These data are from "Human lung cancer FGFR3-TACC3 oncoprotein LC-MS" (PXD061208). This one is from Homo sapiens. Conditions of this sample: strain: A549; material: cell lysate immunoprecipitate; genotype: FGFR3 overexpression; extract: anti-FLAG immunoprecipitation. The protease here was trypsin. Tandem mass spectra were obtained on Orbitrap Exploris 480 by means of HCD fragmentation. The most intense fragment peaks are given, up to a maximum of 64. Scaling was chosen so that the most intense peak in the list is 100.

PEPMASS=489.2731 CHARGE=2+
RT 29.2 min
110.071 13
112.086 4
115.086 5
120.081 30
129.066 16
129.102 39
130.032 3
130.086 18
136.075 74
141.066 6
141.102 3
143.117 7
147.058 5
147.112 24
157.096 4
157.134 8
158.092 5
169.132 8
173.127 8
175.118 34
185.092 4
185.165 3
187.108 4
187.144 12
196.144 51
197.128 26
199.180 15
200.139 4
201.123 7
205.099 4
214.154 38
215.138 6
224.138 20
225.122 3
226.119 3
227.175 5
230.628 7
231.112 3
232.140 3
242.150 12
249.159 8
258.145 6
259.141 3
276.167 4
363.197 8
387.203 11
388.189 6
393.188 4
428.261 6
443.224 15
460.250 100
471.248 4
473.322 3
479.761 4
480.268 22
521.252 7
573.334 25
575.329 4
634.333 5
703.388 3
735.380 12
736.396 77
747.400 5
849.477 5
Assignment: QIYLPSTR (firm, 99%)
Modified residues: none
Elemental formula: C44H72N12O13
Precursor error: -2.6 ppm
Backbone bonds with an ion: 7 of 7
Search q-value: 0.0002
Species: Homo sapiens
Precursor neutral mass: 976.532 Da
Matched peaks: {"112.086": "R-NH3 immonium", "136.075": "Y immonium", "157.096": "PS-CO internal", "158.092": "y1-NH3", "175.118": "y1", "185.092": "PS internal", "214.154": "a2", "224.138": "b2-H2O", "225.122": "b2-NH3", "230.628": "y4++", "242.150": "b2", "259.141": "y2-NH3", "276.167": "y2", "363.197": "y3", "387.203": "b3-H2O", "388.189": "b3-NH3", "443.224": "y4-NH3", "460.250": "y4", "480.268": "precursor-H2O++", "573.334": "y5", "736.396": "y6", "849.477": "y7"}